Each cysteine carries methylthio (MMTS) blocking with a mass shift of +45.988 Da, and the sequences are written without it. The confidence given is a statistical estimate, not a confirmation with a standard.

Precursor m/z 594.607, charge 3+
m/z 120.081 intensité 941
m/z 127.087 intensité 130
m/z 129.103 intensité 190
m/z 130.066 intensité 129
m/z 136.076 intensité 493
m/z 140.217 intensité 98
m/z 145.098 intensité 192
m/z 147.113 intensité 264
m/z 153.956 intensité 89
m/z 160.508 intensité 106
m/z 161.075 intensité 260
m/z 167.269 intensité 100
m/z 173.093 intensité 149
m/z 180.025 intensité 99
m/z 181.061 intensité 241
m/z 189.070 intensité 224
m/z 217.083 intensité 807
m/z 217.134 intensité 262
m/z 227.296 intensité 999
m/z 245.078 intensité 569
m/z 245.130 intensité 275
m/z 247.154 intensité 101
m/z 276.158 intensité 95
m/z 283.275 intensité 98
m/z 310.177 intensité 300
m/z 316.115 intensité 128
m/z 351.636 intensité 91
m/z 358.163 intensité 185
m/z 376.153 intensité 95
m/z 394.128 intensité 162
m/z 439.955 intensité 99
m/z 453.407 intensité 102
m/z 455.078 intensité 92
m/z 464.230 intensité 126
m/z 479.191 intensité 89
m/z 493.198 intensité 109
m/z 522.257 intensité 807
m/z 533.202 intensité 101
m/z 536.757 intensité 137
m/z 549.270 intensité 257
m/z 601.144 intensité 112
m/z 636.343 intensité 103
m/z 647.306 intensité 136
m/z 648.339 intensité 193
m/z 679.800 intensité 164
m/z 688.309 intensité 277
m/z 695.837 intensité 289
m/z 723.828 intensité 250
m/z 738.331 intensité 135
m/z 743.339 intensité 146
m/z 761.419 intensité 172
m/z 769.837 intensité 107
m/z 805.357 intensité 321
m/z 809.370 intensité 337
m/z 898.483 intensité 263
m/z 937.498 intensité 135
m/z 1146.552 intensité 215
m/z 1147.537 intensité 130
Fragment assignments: 147.113: y1 +K, 276.158: y2 +E, 549.270: y4 +SW, 648.339: y5 +V, 761.419: y6 +L, 898.483: y7 +H, 1146.552: y9 +CV, 647.306: y10++ +F, 695.837: y11++ +P, 464.230: y11+++, 245.078: b2 +DE, 129.103: y1-H2O, 130.066: y2-NH3++, 217.083: a2, 394.128: int PFC, 493.198: int PFCV, 533.202: int FCVH, 743.339: int PFCVHL, 120.081: imm. F
Sequences that fit:
* DEFPFCVHLVSWEK | confident
PTMs: only the fixed ones
Molecular formula: C83H116N18O22S2
Intensity explained: 39%
Bonds covered: 10 of 13
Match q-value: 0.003
Neutral mass: 1780.799 Da
Specificity: one end was not made by the enzyme
Order taken from the database: D1-E2, C6-V7, S11-W12

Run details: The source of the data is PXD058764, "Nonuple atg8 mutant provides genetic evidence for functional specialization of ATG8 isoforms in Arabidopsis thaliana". The sample derives from Arabidopsis thaliana. The digestion used trypsin. Instrument used: Orbitrap Exploris 480. Fragmentation used: HCD.